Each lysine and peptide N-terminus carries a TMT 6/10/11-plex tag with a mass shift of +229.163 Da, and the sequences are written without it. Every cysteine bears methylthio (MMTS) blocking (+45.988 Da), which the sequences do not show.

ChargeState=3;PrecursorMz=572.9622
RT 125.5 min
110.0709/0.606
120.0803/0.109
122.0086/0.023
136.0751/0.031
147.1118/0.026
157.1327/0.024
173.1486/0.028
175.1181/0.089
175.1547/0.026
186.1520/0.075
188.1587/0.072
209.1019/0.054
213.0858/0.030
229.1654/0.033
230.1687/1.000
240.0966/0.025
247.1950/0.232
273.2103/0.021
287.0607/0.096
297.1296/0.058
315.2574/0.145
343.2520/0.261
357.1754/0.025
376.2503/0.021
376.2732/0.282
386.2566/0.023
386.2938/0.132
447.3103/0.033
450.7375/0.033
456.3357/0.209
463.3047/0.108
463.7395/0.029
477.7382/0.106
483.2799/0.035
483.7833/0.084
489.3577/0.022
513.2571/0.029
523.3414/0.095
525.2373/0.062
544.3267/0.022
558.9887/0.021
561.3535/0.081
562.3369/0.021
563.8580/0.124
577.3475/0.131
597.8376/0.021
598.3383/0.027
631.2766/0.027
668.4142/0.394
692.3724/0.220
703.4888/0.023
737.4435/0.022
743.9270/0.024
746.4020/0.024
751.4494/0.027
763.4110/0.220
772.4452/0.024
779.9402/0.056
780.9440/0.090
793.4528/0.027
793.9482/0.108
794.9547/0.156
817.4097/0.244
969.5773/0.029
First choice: IIPDCHADNSK
Probability: 99%
PTMs: only the fixed ones
Calculated monoisotopic mass: 1715.8741 Da
Precursor mass error: -5.4 ppm
Intensity explained: 65%
Bond coverage: 9 of 10
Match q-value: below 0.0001
Precursor neutral mass: 1715.865 Da
Stretches of unproven order: P3-D4
Explained peaks: 230.1687 [intact tag]; 110.0709 [immonium H]; 668.4142 [b4]; 376.2732 [y1]; 343.2520 [b1]; 817.4097 [b5]; 692.3724 [y4]; 763.4110 [y5]; 456.3357 [b2]; 315.2574 [a1]; 577.3475 [y3]; 463.3047 [y2]; 477.7382 [b6++]; 287.0607 [int CH]; 525.2373 [y7++]; 209.1019 [int HA]; 450.7375 [y6++]; 213.0858 [int PD]; 513.2571 [b7++]; 631.2766 [y9++]

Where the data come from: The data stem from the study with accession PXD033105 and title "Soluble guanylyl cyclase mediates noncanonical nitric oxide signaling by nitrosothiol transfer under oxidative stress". Organisms in this study: Mus musculus and Rattus norvegicus. Cleaved with trypsin. Mass spectrometer: Q Exactive HF.